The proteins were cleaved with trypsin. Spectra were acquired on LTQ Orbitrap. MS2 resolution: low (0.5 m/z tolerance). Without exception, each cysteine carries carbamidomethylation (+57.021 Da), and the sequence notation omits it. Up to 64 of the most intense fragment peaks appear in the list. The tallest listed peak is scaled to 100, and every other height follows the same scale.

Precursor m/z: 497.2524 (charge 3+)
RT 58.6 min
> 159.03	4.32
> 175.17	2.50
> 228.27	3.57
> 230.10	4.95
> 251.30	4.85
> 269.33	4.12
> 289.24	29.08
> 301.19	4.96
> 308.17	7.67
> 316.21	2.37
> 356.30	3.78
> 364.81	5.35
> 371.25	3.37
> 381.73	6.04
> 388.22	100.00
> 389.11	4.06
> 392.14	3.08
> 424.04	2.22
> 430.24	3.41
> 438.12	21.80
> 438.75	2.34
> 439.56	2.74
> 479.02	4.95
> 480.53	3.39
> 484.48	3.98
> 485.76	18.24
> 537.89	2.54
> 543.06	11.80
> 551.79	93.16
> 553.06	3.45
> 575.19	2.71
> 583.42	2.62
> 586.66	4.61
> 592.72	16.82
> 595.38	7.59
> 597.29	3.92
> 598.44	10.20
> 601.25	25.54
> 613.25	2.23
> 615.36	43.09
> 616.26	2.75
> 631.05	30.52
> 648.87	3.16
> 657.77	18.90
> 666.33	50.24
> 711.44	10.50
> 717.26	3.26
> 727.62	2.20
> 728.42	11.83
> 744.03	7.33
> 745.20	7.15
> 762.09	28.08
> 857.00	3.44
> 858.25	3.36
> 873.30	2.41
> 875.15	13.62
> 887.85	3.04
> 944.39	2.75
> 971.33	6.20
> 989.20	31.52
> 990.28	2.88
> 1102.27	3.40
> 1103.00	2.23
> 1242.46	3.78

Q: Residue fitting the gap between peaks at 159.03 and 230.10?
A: With a residue mass of 71.04, alanine (A) matches the gap of 71.07.

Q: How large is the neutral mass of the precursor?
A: (m/z − 1.00728) × 3 = 1488.735 Da.

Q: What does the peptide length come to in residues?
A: Peptide length = 14 residues.

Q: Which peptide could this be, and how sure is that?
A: SAAASNEMLNLVNR, 0.99

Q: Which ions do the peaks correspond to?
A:
159.03: b2
175.17: y1
230.10: b3
289.24: y2
301.19: b4
316.21: b7(2+)
364.81: y6(2+)
381.73: b8(2+)
388.22: y3
389.11: y3 iso1
430.24: y7(2+)
438.12: b9(2+)
485.76: y8-18(2+)
543.06: y9-18(2+) or b11-18(2+)
551.79: y9(2+) or b11(2+)
592.72: b12-18(2+) or b12-17(2+)
595.38: y10(2+)
597.29: y5-18
598.44: y5-17
601.25: b12(2+)
613.25: b7-18
615.36: y5
616.26: y5 iso1
631.05: y11(2+)
666.33: y12(2+)
711.44: y6-17
728.42: y6
762.09: b8
875.15: b9
989.20: b10
990.28: b10 iso1